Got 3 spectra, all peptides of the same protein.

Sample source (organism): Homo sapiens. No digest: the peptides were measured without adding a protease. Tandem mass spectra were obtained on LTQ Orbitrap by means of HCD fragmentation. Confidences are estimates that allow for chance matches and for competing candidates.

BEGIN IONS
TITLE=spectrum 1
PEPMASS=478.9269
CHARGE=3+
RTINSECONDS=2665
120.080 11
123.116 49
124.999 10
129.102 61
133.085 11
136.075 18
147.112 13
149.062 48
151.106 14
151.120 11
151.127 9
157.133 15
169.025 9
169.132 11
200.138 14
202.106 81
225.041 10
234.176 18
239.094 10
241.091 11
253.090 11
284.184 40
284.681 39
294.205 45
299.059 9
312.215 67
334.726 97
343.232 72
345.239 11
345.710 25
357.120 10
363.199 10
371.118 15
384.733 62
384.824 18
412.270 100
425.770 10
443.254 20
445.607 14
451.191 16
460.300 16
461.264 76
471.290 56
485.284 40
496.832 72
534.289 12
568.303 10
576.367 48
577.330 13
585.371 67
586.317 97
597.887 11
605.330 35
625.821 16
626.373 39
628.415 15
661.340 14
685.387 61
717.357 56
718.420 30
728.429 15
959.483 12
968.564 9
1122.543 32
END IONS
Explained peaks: y1 +K 147.112; y3 +PV 343.232; y5 +GA 471.290; y6 +D 586.317; y7 +M 717.357; y9 +EI 959.483; y10 +Y 1122.543; y11(2+) +K 625.821; y12(2+) +A 661.340; b5 605.330; y1-H2O 129.102; y6-H2O 568.303; a2 157.133; a5 577.330; internal AKY 363.199; internal KYEI 534.289; immonium Y 136.075
Best hit: IAKYEIMDGAPVK
Estimated confidence: 0.99

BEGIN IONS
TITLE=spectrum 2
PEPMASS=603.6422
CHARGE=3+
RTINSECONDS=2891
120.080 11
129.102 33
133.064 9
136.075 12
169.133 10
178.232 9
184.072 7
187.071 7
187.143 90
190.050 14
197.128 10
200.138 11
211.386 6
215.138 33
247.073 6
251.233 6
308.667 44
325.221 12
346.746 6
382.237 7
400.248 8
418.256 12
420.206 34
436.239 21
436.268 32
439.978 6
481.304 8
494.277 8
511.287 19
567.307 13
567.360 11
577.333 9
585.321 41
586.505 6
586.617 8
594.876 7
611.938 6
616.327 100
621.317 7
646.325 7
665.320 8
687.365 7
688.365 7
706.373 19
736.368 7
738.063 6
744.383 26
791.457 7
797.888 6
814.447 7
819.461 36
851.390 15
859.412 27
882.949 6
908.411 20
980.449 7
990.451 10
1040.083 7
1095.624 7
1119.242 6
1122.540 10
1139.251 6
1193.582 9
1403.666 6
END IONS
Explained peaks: y4 420.206; y6 +PV 616.327; y6(2+) 308.667; y7 +A 687.365; y8 +G 744.383; y9 +D 859.412; y10 +M 990.451; y15(2+) 797.888; b2 +TI 215.138; b5 +AKY 577.333; b6 +E 706.373; b7 +I 819.461; b10 +MDG 1122.540; b11 +A 1193.582; b2-H2O 197.128; b6-H2O 688.365; a2 187.143; a7 791.457; internal GE 187.071; internal AK 200.138; internal MD 247.073; internal PVK 325.221; internal PVKG 382.237; internal PVKGE 511.287; immonium Y 136.075
Best hit: TIAKYEIMDGAPVKGES
Estimated confidence: 0.99

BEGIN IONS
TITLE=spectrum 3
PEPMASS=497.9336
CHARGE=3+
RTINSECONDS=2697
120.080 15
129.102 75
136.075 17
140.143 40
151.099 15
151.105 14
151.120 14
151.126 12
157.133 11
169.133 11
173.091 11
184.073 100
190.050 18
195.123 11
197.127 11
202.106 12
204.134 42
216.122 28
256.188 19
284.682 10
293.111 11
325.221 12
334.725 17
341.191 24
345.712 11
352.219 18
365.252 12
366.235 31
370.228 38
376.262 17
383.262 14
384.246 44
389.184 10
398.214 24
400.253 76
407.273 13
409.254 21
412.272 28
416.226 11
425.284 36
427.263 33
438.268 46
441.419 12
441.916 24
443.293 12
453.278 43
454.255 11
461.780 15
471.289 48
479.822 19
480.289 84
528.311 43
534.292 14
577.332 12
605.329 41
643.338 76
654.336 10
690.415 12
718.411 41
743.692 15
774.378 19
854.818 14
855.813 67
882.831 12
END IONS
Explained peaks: y2 +KG 204.134; y4 +PV 400.253; y5 +A 471.289; y6 +G 528.311; y7 +D 643.338; y8 +M 774.378; y12(2+) 654.336; b5 605.329; b6 +I 718.411; b7-H2O(2+) 416.226; a2 157.133; a5 577.332; a6 690.415; internal PVK 325.221; internal KYEI 534.292; immonium Y 136.075
Best hit: IAKYEIMDGAPVKG
Estimated confidence: 0.99

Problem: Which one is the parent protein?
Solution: Vacuolar protein sorting-associated protein 26A (VPS26A, O75436).

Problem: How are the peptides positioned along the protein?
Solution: TIAKYEIMDGAPVKGES (229-245), IAKYEIMDGAPVK (230-242), IAKYEIMDGAPVKG (230-243).

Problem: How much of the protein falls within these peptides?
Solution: 5% coverage, from 17 of 327 residues.